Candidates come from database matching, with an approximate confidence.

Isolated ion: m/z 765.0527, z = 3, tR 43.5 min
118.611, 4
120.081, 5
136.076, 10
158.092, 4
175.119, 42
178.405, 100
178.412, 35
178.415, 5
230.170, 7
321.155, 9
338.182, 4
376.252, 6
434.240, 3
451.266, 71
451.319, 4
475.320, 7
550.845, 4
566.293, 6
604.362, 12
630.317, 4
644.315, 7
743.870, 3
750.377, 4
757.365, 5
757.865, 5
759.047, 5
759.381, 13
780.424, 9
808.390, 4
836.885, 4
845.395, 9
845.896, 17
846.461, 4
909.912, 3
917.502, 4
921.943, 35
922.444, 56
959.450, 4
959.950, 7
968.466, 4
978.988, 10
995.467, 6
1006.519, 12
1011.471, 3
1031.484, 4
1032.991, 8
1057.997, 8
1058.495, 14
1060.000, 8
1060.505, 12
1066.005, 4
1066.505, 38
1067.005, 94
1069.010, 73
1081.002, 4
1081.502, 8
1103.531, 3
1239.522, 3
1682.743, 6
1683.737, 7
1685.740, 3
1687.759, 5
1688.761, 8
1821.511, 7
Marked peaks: 175.119 is y1+ +R | 338.182 is y2+ +Y | 451.266 is y3+ +L | 566.293 is y4+ +D | 780.424 is y6+ +TL | 845.395 is y15++ | 909.912 is y16++ +E | 959.450 is y17++ +V | 376.252 is b1+ +(tmtpro)-A | 475.320 is b2+ +V | 604.362 is b3+ +E | 846.461 is b6+ +QGG | 917.502 is b7+ +A | 158.092 is y1-NH3+ | 321.155 is y2-NH3+ | 434.240 is y3-NH3+ | 1011.471 is y8-NH3+ | 836.885 is y15-NH3++ | 759.047 is precursor-H2O+++ | 759.381 is precursor-NH3+++ | 120.081 is Imm-F | 136.076 is Imm-Y | 845.896 is y15++ iso1 | 959.950 is y17++ iso1
Candidate: (tmtpro)-AVEQGGAFSNPETLDLYR plus a sodium ion in place of a proton (+21.982 Da), site not determined
Assignment confidence: 90%
Competing matches: none found

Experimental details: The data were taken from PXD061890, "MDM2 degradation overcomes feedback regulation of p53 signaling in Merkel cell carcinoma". Source species: Homo sapiens. Digestion of the proteins employed trypsin. MS instrument: Orbitrap Fusion Lumos | fragmentation: HCD.